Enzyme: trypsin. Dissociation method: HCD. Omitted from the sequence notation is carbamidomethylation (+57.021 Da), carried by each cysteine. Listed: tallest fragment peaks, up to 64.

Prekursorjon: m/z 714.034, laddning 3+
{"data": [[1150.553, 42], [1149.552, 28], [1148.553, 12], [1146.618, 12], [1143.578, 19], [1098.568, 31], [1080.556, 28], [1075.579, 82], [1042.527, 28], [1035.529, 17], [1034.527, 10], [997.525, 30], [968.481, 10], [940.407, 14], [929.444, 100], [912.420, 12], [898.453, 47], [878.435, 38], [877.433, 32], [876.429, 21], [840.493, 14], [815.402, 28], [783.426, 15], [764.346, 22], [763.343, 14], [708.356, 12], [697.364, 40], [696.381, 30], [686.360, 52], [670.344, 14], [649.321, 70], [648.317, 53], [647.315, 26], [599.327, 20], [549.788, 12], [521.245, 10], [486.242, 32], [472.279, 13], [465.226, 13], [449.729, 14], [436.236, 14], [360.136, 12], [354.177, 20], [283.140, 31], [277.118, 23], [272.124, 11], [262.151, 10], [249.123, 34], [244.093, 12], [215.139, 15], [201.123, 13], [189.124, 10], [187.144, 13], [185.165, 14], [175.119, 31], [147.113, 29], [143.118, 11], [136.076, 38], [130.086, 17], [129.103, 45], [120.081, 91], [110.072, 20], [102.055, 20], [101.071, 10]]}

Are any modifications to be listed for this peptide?
None to report.

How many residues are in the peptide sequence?
Length: 19 residues.

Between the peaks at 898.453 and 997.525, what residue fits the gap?
Taking the difference yields 99.072, in agreement with valine (V), residue mass 99.068.

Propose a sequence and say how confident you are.
1) KPDDITIDVTINESISHSR, almost certain

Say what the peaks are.
102.055 (immonium E), 110.072 (immonium H), 175.119 (y1), 262.151 (y2), 449.729 (b8(2+)), 465.226 (y8(2+)), 486.242 (y4), 549.788 (b10(2+)), 599.327 (y5), 670.344 (b6), 686.360 (y6), 708.356 (parent-NH3(3+)), 783.426 (b7), 815.402 (y7), 898.453 (b8), 912.420 (y8-NH3), 929.444 (y8), 997.525 (b9), 1042.527 (y9), 1080.556 (b10-H2O), 1098.568 (b10), 1143.578 (y10)

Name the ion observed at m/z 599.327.
Assignment for m/z 599.327: y5, i.e. the last 5 residues (ISHSR), charge 1+.

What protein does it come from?
Interleukin-1 receptor accessory protein (IL1RAP, Q9NPH3), residues 288 to 306.

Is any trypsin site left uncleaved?
None present.